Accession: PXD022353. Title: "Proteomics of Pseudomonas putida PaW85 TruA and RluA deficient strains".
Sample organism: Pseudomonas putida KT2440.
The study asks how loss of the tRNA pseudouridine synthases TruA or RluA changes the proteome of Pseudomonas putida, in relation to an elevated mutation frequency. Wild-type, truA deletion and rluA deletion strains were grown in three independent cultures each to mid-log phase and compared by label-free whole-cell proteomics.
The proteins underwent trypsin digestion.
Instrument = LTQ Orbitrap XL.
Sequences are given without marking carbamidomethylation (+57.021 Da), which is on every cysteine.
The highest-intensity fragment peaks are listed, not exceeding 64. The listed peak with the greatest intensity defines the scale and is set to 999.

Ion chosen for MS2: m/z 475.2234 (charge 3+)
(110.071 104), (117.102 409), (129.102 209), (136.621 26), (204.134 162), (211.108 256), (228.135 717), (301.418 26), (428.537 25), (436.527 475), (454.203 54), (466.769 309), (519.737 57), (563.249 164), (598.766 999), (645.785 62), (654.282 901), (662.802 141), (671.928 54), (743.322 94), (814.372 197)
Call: VQASSHAESGHEGK (confidence 99%)
Elemental formula: C57H90N20O23
Calculated mass: 1422.6488 Da
Precursor mass error: -0.3 ppm
Intensity explained: 74%
Measured neutral mass: 1422.648 Da
Order not fixed by the main ion series: S5-H6, E8-E12, G13-K14
Assigned peaks: y2 = 204.134; y7 = 743.322; y8 = 814.372; y10 2+ = 519.737; y11 2+ = 563.249; y12 2+ = 598.766; y13 2+ = 662.802; b2 = 228.135; y1-H2O = 129.102; y13-NH3 2+ = 654.282; b2-NH3 = 211.108; imm(H) = 110.071